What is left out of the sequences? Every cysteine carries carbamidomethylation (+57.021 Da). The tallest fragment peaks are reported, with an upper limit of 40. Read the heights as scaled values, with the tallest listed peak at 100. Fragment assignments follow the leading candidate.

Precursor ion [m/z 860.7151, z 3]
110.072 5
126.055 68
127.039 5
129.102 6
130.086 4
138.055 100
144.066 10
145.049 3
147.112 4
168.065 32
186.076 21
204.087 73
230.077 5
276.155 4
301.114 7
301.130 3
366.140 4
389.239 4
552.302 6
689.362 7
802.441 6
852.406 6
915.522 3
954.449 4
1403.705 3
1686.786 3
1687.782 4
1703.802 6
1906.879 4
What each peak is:
ion	m/z
y1 +K	147.112
y2 +E	276.155
y3 +L	389.239
y4 +Y	552.302
y5 +H	689.362
y6 +L	802.441
y7 +I	915.522
y11	1403.705
b2 +DN	230.077
b3 +A	301.114
y1-H2O	129.102
y1-NH3	130.086
ox HexNAc fragment	138.055
ox HexNAc fragment	144.066
ox HexNAc-2H2O	168.065
ox HexNAc-H2O	186.076
ox HexNAc	204.087
ox HexHexNAc	366.140
Y0^2	852.406
Y0	1703.802
Y1	1906.879
int(HY)	301.130
Imm-H	110.072
Peptide call: DNATEEEILHYLEK plus an N-glycan near 876 Da; its composition is open 0.90
Measured neutral mass: 2579.123 Da

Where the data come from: The material is from Rattus norvegicus. Sample details: method: nanoLC-MS/MS, data-dependent acquisition, label-free. Enzymatic digestion was performed using trypsin.